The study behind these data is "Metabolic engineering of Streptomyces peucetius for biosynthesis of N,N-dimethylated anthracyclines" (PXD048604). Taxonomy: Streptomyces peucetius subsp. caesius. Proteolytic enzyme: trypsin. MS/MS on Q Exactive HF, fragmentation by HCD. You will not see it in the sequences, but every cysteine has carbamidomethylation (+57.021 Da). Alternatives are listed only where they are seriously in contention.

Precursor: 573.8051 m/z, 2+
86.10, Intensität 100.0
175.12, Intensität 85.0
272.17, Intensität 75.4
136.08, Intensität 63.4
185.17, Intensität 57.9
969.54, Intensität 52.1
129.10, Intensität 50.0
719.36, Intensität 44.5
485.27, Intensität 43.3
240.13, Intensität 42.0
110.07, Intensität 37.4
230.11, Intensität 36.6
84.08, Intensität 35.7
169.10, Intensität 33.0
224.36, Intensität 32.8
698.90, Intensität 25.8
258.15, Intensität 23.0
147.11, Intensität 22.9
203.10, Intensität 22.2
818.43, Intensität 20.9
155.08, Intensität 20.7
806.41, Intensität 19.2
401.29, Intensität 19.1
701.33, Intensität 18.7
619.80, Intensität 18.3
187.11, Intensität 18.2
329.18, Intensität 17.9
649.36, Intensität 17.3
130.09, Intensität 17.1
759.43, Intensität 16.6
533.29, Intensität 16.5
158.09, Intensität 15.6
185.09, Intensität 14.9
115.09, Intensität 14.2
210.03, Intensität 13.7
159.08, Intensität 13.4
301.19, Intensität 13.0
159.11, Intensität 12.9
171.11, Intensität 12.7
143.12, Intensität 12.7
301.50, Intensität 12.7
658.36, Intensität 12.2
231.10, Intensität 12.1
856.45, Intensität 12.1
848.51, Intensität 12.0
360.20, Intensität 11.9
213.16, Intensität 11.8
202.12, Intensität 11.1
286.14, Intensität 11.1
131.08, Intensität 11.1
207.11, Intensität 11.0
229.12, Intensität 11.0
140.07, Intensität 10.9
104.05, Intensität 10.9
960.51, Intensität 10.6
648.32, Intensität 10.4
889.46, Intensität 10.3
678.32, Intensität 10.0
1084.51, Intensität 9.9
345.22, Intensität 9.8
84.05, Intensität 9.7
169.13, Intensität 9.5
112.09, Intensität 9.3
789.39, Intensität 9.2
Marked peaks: y(1) (147.11); y(5) (533.29); y(6) (648.32); y(7) (719.36); y(8) (818.43); y(9) (889.46); y(10) (960.51); b(2) (187.11); b(3) (258.15); b(4) (329.18); y(1)-H2O (129.10); y(1)-NH3 (130.09); b(2)-H2O (169.10); b(3)-H2O (240.13); a(2) (159.11); a(4) (301.19); internal-SAA (230.11); internal-VAN(deam) (286.14); imm K-NH3 (84.08); imm L/I (86.10)
ID: VSAAVAN(deam)GDLTK
Estimated confidence: 98%
Not ruled out: none
Elemental formula: C48H83N13O19
Precursor error: +2.5 ppm
Cleavages seen: 7 of 11
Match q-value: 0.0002
Protein match: histidine kinase (OGH68_27195, A0ABY6IFS0)
Position in protein: 880-891
Stretches of unproven order: V1-S2, G8-T11